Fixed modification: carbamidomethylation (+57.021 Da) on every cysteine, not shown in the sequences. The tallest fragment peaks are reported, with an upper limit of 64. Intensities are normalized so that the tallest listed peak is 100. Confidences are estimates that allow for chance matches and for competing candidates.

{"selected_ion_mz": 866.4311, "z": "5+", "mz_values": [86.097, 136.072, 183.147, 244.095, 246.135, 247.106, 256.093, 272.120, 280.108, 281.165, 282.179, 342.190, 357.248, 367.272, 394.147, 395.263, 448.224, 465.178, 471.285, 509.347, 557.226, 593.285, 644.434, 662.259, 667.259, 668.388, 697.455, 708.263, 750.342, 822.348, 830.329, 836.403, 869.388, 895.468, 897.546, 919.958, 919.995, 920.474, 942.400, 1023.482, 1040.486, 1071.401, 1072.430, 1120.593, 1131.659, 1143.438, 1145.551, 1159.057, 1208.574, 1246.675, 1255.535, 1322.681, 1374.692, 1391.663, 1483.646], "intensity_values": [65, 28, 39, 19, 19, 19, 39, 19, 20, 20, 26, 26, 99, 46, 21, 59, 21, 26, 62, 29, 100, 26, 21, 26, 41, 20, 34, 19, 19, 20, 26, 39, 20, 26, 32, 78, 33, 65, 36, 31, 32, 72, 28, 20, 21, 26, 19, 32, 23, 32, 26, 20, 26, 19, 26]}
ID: NEANQPLCLPALLIYTEASDYIPDDHQDYAEALINPIK
Estimated confidence: strong
Mods: only the fixed ones
Precursor mass error: +4.5 ppm
Matched intensity: 38%
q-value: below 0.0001
Protein match: 1-phosphatidylinositol 4,5-bisphosphate phosphodiesterase beta-3 (PLCB3, Q01970)
Peak labels:
immonium L/I 86.097
b2 244.095
internal LPA 282.179
y3 357.248
y4 471.285
b5 557.226
y6 697.455
internal PDDHQD 708.263
b7-NH3 750.342
y8 897.546
y16^2 919.958
b9 1040.486
y10 1131.659
y20^2 1159.057
b11 1208.574
y11 1246.675

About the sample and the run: The sample was taken from Homo sapiens. Protein cleavage by trypsin. Acquisition instrument: TripleTOF 5600.